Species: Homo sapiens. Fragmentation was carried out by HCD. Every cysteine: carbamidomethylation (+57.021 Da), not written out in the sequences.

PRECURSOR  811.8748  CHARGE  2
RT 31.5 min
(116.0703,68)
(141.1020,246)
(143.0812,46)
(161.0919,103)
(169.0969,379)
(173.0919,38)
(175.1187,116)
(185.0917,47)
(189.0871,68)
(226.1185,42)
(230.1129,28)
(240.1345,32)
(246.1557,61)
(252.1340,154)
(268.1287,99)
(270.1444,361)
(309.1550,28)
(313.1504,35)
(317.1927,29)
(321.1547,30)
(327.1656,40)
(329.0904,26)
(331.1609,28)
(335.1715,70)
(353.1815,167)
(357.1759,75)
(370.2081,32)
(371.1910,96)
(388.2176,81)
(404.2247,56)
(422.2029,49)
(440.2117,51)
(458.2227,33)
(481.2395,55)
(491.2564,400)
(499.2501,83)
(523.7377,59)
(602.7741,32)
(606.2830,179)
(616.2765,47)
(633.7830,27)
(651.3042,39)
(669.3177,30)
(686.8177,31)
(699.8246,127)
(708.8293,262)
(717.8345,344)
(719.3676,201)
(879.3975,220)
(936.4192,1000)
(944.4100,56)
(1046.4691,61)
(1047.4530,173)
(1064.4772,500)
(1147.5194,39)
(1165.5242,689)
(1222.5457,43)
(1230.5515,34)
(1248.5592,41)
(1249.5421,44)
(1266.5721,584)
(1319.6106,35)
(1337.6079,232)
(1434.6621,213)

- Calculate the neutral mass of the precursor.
  The value is 1621.735 Da, the product of (m/z − 1.00728) and 2.

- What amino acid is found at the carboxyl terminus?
  Arginine, written R.

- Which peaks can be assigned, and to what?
  175.1187 -> y1 +R, 246.1557 -> y2 +A, 317.1927 -> y3 +A, 404.2247 -> y4 +S, 491.2564 -> y5 +S, 606.2830 -> y6 +D, 719.3676 -> y7 +L, 879.3975 -> y8 +C, 936.4192 -> y9 +G, 1064.4772 -> y10 +Q, 1165.5242 -> y11 +T, 1266.5721 -> y12 +T, 1337.6079 -> y13 +A, 1434.6621 -> y14 +P, 717.8345 -> y14^2+, 189.0871 -> b2 +ST, 357.1759 -> b4 +PA, 458.2227 -> b5 +T, 1046.4691 -> y10-H2O, 1047.4530 -> y10-NH3, 523.7377 -> y10-H2O^2+, 1147.5194 -> y11-H2O, 1248.5592 -> y12-H2O, 1249.5421 -> y12-NH3, 1319.6106 -> y13-H2O, 708.8293 -> y14-H2O^2+, 268.1287 -> b3-H2O, 161.0919 -> a2, 141.1020 -> internal-PA-CO, 143.0812 -> internal-AA, 169.0969 -> internal-PA, 173.0919 -> internal-AT, 230.1129 -> internal-TQ, 252.1340 -> internal-TPA-H2O, 270.1444 -> internal-TPA, 313.1504 -> internal-TTQ-H2O, 331.1609 -> internal-TTQ, 371.1910 -> internal-TPAT, 499.2501 -> internal-PATTQ

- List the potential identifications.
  {"STPATTQGCLDSSAAR": "99%"}